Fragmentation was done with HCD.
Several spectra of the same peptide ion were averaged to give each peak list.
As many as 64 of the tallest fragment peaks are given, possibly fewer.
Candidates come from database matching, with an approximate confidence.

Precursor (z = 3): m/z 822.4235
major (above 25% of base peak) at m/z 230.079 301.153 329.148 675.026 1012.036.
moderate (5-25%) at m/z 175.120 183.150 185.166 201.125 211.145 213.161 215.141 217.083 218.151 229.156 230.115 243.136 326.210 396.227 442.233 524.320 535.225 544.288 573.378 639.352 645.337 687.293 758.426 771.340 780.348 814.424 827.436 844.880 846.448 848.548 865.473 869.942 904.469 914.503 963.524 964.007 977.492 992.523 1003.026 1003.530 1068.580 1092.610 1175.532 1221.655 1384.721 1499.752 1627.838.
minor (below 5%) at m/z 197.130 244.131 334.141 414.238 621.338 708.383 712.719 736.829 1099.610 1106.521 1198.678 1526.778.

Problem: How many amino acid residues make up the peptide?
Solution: Length: 21 residues.

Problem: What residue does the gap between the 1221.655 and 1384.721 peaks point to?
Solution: The residue matching the gap of 163.066 is tyrosine (Y), residue mass 163.063.

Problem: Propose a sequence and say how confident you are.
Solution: D[Carboxy]AVIPGLQKDYEEDFKTALLR
Est. probability: 0.99
Could also be: none

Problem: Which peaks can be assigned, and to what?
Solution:
  175.120 y1
  573.378 y5
  848.548 y7
  1092.610 y9
  1221.655 y10
  1384.721 y11
  1499.752 y12
  1627.838 y13
  814.424 y13^2
  1012.036 y17^2
  1068.580 y18^2
  712.719 y18^3
  869.942 y14-NH3^2
  1003.026 y17-H2O^2
  1003.530 y17-NH3^2
  396.227 int. PGLQ
  524.320 int. PGLQK
  639.352 int. PGLQKD